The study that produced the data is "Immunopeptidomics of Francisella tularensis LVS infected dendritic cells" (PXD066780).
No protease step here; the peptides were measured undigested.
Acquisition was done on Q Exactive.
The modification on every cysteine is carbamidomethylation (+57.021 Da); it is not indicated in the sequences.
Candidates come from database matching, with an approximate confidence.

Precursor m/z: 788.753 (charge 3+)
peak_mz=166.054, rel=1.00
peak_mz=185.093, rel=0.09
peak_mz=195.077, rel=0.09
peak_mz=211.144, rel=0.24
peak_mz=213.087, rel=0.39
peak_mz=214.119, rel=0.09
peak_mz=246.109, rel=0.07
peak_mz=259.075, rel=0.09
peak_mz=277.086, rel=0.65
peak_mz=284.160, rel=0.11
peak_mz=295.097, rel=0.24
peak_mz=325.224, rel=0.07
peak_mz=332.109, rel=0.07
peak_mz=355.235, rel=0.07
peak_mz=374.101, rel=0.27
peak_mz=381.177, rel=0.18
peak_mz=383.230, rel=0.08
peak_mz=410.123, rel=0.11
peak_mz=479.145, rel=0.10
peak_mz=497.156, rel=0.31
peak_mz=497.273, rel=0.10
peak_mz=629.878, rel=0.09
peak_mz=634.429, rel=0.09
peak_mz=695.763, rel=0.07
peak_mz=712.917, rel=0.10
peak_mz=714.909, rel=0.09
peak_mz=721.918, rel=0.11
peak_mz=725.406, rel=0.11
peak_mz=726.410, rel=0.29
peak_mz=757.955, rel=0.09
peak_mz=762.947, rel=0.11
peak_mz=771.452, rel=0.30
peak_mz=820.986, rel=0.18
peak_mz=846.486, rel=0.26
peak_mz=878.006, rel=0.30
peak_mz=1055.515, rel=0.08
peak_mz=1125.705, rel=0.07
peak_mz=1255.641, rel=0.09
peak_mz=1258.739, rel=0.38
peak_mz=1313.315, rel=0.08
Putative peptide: IPVKTLKYSIDPSVVNISDEM[Oxidation]
ID confidence: confident, 99%
Formula: C105H174N24O35S
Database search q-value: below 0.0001
Neutral mass: 2363.237 Da
Order taken from the database: I1-P2, V3-D11, P12-S13
Matched peaks: 166.054 = y1; 295.097 = y2; 410.123 = y3; 497.156 = y4; 211.144 = b2; 1258.739 = b11; 629.878 = b11^2; 721.918 = b13^2; 771.452 = b14^2; 820.986 = b15^2; 878.006 = b16^2; 277.086 = y2-H2O; 479.145 = y4-H2O; 634.429 = b6-H2O; 1125.705 = b10-H2O; 712.917 = b13-H2O^2; 185.093 = internal PS; 213.087 = internal DP; 214.119 = internal VN; 284.160 = internal PSV; 325.224 = internal PVK; 332.109 = internal SDE; 383.230 = internal PSVV; 497.273 = internal PSVVN